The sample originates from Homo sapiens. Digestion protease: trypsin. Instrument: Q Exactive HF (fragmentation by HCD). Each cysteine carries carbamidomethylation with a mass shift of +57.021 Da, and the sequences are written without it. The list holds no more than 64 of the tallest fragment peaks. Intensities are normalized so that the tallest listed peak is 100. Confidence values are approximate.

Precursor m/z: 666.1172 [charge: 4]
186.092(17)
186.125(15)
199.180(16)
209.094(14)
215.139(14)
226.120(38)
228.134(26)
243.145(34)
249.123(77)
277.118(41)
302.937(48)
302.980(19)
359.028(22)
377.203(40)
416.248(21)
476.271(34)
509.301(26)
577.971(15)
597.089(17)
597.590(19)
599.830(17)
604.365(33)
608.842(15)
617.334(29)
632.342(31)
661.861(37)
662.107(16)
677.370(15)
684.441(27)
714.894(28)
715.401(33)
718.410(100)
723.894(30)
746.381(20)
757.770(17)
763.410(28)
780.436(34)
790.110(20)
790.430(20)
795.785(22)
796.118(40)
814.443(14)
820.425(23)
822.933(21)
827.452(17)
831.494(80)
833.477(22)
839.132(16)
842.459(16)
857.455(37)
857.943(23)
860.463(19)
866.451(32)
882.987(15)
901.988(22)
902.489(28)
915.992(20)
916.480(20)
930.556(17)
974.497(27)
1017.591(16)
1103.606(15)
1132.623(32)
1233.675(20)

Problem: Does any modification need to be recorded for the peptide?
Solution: No modifications to list.

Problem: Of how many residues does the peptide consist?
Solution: The peptide has 23 residues.

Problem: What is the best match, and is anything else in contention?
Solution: FENKINLDKLNVTDSVINKVTEK
Certainty: confident
Competing matches: none

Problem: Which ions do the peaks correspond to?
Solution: 377.203 -> y3, 476.271 -> y4, 604.365 -> y5, 718.410 -> y6, 831.494 -> y7, 416.248 -> y7^2, 930.556 -> y8, 1017.591 -> y9, 509.301 -> y9^2, 1132.623 -> y10, 1233.675 -> y11, 617.334 -> y11^2, 723.894 -> y13^2, 780.436 -> y14^2, 901.988 -> y16^2, 677.370 -> y18^3, 757.770 -> y20^3, 795.785 -> y21^3, 597.089 -> y21^4, 277.118 -> b2, 632.342 -> b5, 746.381 -> b6, 974.497 -> b8, 714.894 -> b12^2, 822.933 -> b14^2, 866.451 -> b15^2, 577.971 -> b15^3, 915.992 -> b16^2, 796.118 -> b21^3, 839.132 -> b22^3, 599.830 -> b10-NH3^2, 857.455 -> b15-H2O^2, 857.943 -> b15-NH3^2, 249.123 -> a2, 661.861 -> prec-NH3^4, 228.134 -> int. IN, 243.145 -> int. NK, 662.107 -> prec-NH3^4 isotope, 715.401 -> b12^2 isotope, 902.489 -> y16^2 isotope